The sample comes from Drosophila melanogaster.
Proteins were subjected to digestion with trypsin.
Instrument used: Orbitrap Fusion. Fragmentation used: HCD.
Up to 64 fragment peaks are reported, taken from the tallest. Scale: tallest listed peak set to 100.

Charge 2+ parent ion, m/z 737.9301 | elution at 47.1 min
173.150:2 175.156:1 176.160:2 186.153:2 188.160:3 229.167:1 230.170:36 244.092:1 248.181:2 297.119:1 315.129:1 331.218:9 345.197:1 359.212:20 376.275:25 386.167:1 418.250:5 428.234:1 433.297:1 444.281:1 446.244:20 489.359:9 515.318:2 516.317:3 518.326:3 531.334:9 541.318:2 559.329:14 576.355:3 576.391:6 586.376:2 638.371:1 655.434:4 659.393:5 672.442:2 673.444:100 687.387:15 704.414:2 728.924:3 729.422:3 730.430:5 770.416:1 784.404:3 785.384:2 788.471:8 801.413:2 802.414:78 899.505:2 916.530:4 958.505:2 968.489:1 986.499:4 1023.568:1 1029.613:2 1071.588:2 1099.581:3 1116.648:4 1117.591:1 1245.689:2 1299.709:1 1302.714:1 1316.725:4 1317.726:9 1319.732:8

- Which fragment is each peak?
  376.275 [y1 +K(tmt)], 489.359 [y2 +L], 576.391 [y3 +S], 673.444 [y4 +P], 788.471 [y5 +D], 916.530 [y6 +Q], 1029.613 [y7 +L], 1116.648 [y8 +S], 359.212 [b1 +(tmt)-E], 446.244 [b2 +S], 559.329 [b3 +L], 687.387 [b4 +Q], 802.414 [b5 +D], 986.499 [b7 +PS], 1099.581 [b8 +L], 655.434 [y4-H2O], 899.505 [y6-NH3], 428.234 [b2-H2O], 541.318 [b3-H2O], 784.404 [b5-H2O], 785.384 [b5-NH3], 968.489 [b7-H2O], 331.218 [a1], 418.250 [a2], 531.334 [a3], 659.393 [a4], 958.505 [a7], 1071.588 [a8], 728.924 [p-H2O(2+)], 729.422 [p-NH3(2+)], 244.092 [int. QD], 230.170 [cleaved tag]

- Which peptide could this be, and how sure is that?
  (tmt)-ESLQDPSLK(tmt)
Reliability: 0.99

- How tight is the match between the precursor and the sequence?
  Calculation gives m/z 737.9295, hence an error of +0.8 ppm.

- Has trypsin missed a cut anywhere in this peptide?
  No.

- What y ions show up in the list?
  y1, y2, y3, y4, y5, y6, y7 and y8.

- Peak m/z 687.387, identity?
  m/z 687.387 is b4: the first 4 residues (ESLQ), charge 1+.